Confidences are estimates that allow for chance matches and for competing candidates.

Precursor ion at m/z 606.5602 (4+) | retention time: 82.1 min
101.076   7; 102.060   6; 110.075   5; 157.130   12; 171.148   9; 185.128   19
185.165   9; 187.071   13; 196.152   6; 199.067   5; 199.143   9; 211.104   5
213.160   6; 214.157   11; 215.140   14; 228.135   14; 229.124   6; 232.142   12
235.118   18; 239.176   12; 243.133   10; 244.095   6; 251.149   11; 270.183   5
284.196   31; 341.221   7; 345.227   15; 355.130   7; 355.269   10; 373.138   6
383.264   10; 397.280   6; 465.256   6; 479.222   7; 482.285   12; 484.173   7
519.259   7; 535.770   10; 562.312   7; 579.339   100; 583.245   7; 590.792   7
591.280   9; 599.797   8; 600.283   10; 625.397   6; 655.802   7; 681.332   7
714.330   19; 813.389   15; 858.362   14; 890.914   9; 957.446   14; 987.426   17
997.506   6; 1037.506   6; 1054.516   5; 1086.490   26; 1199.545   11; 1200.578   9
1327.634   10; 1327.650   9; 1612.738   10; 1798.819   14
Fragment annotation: y2 +GR 232.142, y3 +L 345.227, y4 +H 482.285, y5 +P 579.339, y6 +C[Glutathione] 987.426, y7 +V 1086.490, y8 +I 1199.545, y8^2 600.283, y9 +Q 1327.634, y11^3 +EV 519.259, y12 +G 1612.738, y14 +GE 1798.819, b2 +LA 185.128, b3 +V 284.196, b4 +V 383.264, b6 +LE 625.397, b10 997.506, y4-NH3 465.256, y5-NH3 562.312, y9-NH3^2 655.802, y14-H2O^2 890.914, a2 157.130, a4 355.269, internal VV-CO 171.148, internal VL-CO 185.165, internal EG 187.071, internal VV 199.143, internal VL 213.160, internal LE-CO 215.140, internal VQ 228.135, internal PH 235.118, internal LE 243.133, internal GEG 244.095, internal HL 251.149, internal AVV 270.183, internal VQI 341.221, internal EGEG 373.138
Match: LAVVLEGEGEVQIVC[Glutathione]PHLGR 90%
Precursor mass error: +5.5 ppm
Matched intensity: 68%
Cleavages seen: 15 of 19
Precursor neutral mass: 2422.212 Da

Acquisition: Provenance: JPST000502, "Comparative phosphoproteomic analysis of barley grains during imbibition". Experimental condition: organism: Hordeum vulgare; strain: Golden Promise; material: embryo; extract: phosphopeptide enrichment (HAMMOC, titania). Digestion protease: trypsin. Spectra from TripleTOF 5600.